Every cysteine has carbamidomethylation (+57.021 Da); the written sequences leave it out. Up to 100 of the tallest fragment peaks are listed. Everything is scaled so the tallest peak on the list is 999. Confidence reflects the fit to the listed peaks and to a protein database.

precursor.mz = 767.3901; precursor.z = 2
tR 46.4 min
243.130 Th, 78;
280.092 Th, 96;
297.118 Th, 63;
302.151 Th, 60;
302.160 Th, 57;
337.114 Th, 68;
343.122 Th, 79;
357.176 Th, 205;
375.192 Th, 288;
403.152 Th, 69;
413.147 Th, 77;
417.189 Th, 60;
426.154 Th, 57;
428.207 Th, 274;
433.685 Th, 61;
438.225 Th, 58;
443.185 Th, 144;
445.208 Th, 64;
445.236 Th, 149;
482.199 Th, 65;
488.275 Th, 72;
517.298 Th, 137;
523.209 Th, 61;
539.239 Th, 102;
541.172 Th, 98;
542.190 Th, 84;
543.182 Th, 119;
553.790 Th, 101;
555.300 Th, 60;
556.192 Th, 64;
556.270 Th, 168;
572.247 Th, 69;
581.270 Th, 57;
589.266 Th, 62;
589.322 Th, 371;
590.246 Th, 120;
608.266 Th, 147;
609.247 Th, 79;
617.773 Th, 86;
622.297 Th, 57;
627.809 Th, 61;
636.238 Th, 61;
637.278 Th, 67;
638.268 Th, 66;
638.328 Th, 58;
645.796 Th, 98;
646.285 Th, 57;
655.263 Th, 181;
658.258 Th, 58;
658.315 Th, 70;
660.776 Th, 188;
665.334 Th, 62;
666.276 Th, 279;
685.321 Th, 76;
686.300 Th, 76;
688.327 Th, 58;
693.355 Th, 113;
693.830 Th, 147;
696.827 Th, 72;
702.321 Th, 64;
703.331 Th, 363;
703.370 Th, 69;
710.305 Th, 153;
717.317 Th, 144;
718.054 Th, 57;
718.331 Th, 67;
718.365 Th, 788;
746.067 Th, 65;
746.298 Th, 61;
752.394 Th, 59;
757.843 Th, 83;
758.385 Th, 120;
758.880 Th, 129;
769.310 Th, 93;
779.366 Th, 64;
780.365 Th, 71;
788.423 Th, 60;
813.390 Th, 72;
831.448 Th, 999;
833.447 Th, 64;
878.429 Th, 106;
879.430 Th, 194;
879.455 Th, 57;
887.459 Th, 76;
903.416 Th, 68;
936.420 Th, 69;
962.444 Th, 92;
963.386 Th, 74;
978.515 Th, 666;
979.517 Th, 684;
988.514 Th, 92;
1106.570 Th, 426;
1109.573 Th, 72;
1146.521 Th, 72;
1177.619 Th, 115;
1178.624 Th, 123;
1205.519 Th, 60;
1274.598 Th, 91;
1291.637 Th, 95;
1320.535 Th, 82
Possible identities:
1. IENAQFLETIEAR: 99%
Modified residues: none
Formula: C67H108N18O23
Cleavages seen: 9 of 12
Measured neutral mass: 1532.766 Da
Residues whose order the peaks leave open: I1-E2, E11-R13
Interpreted peaks:
mz,ion
375.192,y3
488.275,y4
589.322,y5
718.365,y6
831.448,y7
978.515,y8
1106.570,y9
553.790,y9++
1177.619,y10
1291.637,y11
243.130,b2
357.176,b3
428.207,b4
556.270,b5
703.331,b6
1274.598,y11-NH3
539.239,b5-NH3
685.321,b6-H2O
686.300,b6-NH3
758.385,p-H2O++
758.880,p-NH3++
443.185,int(ENAQ)
979.517,y8 iso1
1178.624,y10 iso1

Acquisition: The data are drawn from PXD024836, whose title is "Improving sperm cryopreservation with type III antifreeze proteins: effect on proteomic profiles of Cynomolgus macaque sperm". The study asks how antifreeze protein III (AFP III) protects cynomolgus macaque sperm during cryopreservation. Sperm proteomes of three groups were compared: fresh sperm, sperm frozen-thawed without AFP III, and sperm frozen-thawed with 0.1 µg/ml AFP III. The sample: organism: Macaca fascicularis; material: sperm. Proteins were proteolysed with trypsin. The instrument used was timsTOF Pro.